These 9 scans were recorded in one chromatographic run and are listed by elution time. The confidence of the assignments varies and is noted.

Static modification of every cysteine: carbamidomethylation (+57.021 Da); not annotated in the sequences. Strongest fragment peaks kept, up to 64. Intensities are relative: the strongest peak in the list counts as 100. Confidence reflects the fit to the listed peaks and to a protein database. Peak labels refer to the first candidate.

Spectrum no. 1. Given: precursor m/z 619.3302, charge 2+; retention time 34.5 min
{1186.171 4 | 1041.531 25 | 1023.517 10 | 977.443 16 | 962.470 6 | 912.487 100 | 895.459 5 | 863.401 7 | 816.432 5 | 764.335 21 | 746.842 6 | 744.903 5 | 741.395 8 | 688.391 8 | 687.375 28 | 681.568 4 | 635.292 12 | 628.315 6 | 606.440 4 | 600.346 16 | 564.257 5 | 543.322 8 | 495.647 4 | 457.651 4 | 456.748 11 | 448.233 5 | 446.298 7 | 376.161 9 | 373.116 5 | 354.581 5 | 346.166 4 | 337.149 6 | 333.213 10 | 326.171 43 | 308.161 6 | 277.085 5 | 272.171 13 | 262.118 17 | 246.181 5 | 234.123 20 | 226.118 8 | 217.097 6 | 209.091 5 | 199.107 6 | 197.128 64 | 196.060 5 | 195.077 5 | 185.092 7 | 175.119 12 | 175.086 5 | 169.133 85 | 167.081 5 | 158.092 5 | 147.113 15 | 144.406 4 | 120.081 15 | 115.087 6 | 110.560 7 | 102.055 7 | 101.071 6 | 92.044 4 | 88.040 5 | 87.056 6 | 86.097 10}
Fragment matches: y1 +R = 175.119; y2 +P = 272.171; y5 +TGL = 543.322; y6 +G = 600.346; y7 +S = 687.375; y9 +PQ = 912.487; y9++ = 456.748; y10 +E = 1041.531; b2 +PV = 197.128; b3 +E = 326.171; y1-NH3 = 158.092; y9-NH3 = 895.459; y9-NH3++ = 448.233; y10-H2O = 1023.517; b3-H2O = 308.161; a2 = 169.133; internal PQ = 226.118; immonium L/I = 86.097; immonium Q = 101.071; immonium E = 102.055
Proposed peptides:
#1 PVEPQSGTGLPR | 0.99
Mods: none; Calculated mass: 1236.6463 Da; Matched intensity: 59%; Backbone bonds with an ion: 7 of 11; From protein: Mitochondrial import receptor subunit TOM70 (TOMM70, A0A671WCC5); Protein positions: 7-18; Order taken from the database: P1-V2, P4-Q5, T8-L10

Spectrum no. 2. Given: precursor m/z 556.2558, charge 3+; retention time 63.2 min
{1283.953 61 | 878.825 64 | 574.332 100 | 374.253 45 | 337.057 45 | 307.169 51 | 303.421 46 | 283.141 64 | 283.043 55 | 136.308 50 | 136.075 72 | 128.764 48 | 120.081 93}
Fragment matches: y5 = 574.332; b3 +PGQ = 283.141; immonium F = 120.081
Proposed peptides:
#1 PGQMQEGFGCAITNR at M+1 | 0.60

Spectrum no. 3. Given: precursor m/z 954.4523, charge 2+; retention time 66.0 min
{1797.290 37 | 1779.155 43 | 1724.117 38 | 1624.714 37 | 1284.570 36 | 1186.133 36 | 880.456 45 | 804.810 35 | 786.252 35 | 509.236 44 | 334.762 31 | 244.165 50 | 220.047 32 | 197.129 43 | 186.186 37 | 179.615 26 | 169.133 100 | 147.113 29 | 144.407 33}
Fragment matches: y1 +K = 147.113; y2 +P = 244.165; y7 = 880.456; b2 +PV = 197.129; b5-NH3 = 509.236; a2 = 169.133
Proposed peptides:
#1 PVSNQVECNPYFTQPK | 0.90
Mods: only the fixed ones; Calculated mass: 1906.8883 Da; Matched intensity: 40%; Backbone bonds with an ion: 4 of 15; From protein: NADP-dependent oxidoreductase domain-containing protein (LOC115587196, A0A671YWX9); Protein positions: 259-274; Order taken from the database: P1-V2, S3-N9, P10-Q14

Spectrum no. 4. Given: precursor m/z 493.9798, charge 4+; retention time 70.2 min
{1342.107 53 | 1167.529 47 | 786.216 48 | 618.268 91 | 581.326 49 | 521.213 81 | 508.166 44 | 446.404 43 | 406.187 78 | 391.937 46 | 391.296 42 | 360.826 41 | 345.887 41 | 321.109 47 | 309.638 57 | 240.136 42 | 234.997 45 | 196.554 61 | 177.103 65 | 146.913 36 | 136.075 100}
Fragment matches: y3 +ACR = 406.187; y4 +D = 521.213; y5 +P = 618.268; y5++ = 309.638; immonium Y = 136.075
Proposed peptides:
#1 N(+0.98)GVEHVHAFIYSPDACR | 0.60

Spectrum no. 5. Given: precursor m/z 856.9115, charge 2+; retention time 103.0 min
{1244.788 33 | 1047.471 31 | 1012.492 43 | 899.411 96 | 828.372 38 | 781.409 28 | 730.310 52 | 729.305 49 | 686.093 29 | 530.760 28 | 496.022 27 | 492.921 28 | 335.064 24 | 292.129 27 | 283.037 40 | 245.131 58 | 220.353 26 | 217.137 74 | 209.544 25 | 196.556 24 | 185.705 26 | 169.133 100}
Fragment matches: y5 = 729.305; y6 +V = 828.372; y7 +A = 899.411; y8 +I = 1012.492; b2 +LM = 245.131; a2 = 217.137
Proposed peptides:
#1 LMVDGNAIAVYQCMK | 0.90
Mods: only the fixed ones; Calculated mass: 1711.8096 Da; Matched intensity: 39%; Backbone bonds with an ion: 5 of 14; From protein: Glyceraldehyde-3-phosphate dehydrogenase (GAPDHS, A0A671WFH9); Protein positions: 66-80; Order taken from the database: L1-M2, V3-A7, Y11-K15

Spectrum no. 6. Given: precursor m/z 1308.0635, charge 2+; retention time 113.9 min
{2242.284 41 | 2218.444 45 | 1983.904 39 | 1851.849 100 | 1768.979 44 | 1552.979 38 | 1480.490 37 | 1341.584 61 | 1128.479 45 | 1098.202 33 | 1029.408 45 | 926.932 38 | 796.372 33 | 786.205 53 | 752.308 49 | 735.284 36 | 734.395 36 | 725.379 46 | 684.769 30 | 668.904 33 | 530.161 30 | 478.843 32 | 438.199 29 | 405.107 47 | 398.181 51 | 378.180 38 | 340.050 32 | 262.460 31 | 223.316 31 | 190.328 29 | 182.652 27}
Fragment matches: y3 +CAK = 378.180; y6 +MNE = 752.308; y8 +NY = 1029.408; y9 +V = 1128.479; y11 +NV = 1341.584; y13++ +HI = 796.372; y15 +PY = 1851.849; b3 +CDE = 405.107; y6-NH3 = 735.284; internal PYH = 398.181
Proposed peptides:
#1 CDEMGGIPYHINVVNYMNECAK at M+1 | 0.90
Mods: only the fixed ones; Calculated mass: 2613.1120 Da; Matched intensity: 40%; Backbone bonds with an ion: 8 of 21; From protein: Uncharacterized oxidoreductase YjmC-like (LOC115587339, A0A671UD72); Protein positions: 325-346; Order taken from the database: C1-E3, M4-I7, P8-Y9, H10-I11, N12-V13, N15-Y16, M17-E19, C20-K22

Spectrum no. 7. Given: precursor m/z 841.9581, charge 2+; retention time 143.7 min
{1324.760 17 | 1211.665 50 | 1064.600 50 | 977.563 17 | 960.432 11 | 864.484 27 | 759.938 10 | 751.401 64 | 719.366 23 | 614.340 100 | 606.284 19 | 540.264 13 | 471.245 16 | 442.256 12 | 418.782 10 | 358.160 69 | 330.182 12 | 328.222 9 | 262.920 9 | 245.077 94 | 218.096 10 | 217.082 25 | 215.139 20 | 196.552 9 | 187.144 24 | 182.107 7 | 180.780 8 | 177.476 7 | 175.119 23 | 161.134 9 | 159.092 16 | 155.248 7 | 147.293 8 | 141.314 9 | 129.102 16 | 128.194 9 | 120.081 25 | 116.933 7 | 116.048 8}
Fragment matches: y1 +R = 175.119; y5 = 614.340; y6 +H = 751.401; y7 +L = 864.484; y8 +L = 977.563; y9 +S = 1064.600; y10 +F = 1211.665; y11 +L = 1324.760; b2 +DE = 245.077; b3 +I = 358.160; b4 +L = 471.245; y3-H2O = 442.256; a2 = 217.082; immonium F = 120.081; immonium W = 159.092
Proposed peptides:
#1 DEILFSLLHPGWVR at M+1 | 0.99
Mods: none; Calculated mass: 1680.8988 Da; Matched intensity: 69%; Backbone bonds with an ion: 9 of 13; Order taken from the database: D1-E2, P10-V13

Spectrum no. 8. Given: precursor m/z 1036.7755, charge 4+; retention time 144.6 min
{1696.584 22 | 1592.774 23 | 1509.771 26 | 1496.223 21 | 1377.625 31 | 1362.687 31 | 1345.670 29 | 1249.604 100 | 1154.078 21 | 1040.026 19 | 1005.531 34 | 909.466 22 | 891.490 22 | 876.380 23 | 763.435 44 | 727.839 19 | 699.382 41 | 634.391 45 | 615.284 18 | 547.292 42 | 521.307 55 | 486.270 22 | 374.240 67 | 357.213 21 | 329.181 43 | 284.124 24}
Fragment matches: y3 +NLK = 374.240; y4 +F = 521.307; y5 +L = 634.391; y6 +E = 763.435; y7 +Q = 891.490; y8 +N = 1005.531; y10 +DE = 1249.604; y11 +I = 1362.687; b3 +TNI = 329.181; y3-NH3 = 357.213; y11-NH3 = 1345.670; internal PFLQ = 486.270; internal PFLQNV = 699.382
Proposed peptides:
#1 TNIPFLQNVLSNHQFLHSTVDTQFIDENQELFNLK | 0.90
Mods: none; Calculated mass: 4143.0702 Da; Matched intensity: 64%; Backbone bonds with an ion: 9 of 34; From protein: Pyruvate carboxylase (PC, A0A671YZ76); Protein positions: 464-498; Order taken from the database: T1-I3, P4-F24, D26-E27, N33-K35

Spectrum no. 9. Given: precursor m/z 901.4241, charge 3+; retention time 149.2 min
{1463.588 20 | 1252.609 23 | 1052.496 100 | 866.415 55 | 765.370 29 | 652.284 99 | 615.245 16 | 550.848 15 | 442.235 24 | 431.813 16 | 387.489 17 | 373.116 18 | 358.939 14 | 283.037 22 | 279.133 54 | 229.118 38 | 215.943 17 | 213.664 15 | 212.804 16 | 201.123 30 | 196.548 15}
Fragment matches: y2 +PY = 279.133; y5 +GCR = 652.284; y6 +L = 765.370; y7 +T = 866.415; y8 +W = 1052.496; y10 +TV = 1252.609; b2 +VE = 229.118; a2 = 201.123
Proposed peptides:
#1 VEACETVADTLFNTVWTLGCRPY | 0.90
Mods: only the fixed ones; Calculated mass: 2701.2516 Da; Matched intensity: 66%; Backbone bonds with an ion: 7 of 22; From protein: Group XIIB secretory phospholipase A2-like protein (PLA2G12B, A0A671TP37); Protein positions: 173-195; Order taken from the database: V1-E2, A3-N13, T14-V15, G19-R21, P22-Y23

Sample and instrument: Sample origin: Sparus aurata. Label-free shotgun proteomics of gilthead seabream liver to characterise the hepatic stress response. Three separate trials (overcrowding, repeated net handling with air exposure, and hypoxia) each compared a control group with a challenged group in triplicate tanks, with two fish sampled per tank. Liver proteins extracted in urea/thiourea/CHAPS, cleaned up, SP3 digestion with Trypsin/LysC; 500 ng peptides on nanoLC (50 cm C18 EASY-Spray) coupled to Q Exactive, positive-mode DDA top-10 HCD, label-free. Conditions of this sample: material: liver; trial: net handling; time: 45 days. The protein sample was treated with trypsin for digestion. Instrument | Q Exactive.